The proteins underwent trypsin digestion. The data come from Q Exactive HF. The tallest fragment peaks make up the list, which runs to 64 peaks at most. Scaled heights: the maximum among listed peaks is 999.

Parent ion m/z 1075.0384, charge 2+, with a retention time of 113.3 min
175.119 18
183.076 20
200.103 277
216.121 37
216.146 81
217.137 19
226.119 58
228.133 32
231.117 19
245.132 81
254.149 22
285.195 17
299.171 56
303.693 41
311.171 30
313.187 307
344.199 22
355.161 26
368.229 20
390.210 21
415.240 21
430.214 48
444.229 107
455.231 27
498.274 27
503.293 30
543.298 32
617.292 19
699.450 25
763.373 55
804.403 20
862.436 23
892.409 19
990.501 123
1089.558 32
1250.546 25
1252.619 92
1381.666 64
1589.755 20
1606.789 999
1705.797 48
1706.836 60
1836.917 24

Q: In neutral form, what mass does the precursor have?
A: 2148.062 Da = 2 × (m/z − 1.00728).

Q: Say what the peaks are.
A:
mz,ion
175.119,y1
183.076,b2-NH3
200.103,b2
217.137,int IM-CO
226.119,int PQ
228.133,int VGA
231.117,int MV
245.132,int IM
285.195,a3
313.187,b3
344.199,int IMV
355.161,int PQE
390.210,y3
444.229,b4
503.293,y4
543.298,b5
617.292,int PQEYV
763.373,y6
862.436,y7
990.501,y9
1089.558,y10
1252.619,y11
1381.666,y12
1589.755,y14-NH3
1606.789,y14
1836.917,y16

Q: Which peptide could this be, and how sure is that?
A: AQIMVPQEYVGAVMELSQR
Match confidence: 99%

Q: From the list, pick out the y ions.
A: y1, y3, y4, y6, y7, y9, y10, y11, y12, y14 and y16.

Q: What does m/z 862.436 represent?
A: mz=862.436; ion=y7; description=the last 7 residues (VMELSQR), charge 1+